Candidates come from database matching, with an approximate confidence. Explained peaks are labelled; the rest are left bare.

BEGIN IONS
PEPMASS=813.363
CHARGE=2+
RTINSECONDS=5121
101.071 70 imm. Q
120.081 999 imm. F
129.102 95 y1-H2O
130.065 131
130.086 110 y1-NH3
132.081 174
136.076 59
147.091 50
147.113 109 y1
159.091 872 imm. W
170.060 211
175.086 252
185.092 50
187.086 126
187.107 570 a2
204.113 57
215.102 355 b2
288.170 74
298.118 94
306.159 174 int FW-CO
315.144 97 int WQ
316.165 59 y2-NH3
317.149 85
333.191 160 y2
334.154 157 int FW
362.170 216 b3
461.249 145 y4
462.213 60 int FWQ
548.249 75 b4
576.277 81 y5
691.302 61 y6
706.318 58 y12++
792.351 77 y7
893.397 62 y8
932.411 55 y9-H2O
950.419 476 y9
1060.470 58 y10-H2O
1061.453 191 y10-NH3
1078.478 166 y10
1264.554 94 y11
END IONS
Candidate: DVFWQGTTDDGAWK
Certainty: confident
Mods: none
Chemical formula: C74H100N18O24
Calculated monoisotopic mass: 1624.7158 Da
Share of listed intensity explained: 81%
Backbone bonds with an ion: 11 of 13
Species: Brugia malayi

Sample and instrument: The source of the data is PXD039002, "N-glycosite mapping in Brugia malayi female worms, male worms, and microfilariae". Derived from Brugia malayi. Recorded for this sample: material: microfilariae; time: microfilariae; treatment: PNGase F deglycosylation in 18O water; extract: total tryptic peptides (no enrichment). Digestion enzyme: trypsin. Instrument and fragmentation method: Q Exactive, HCD.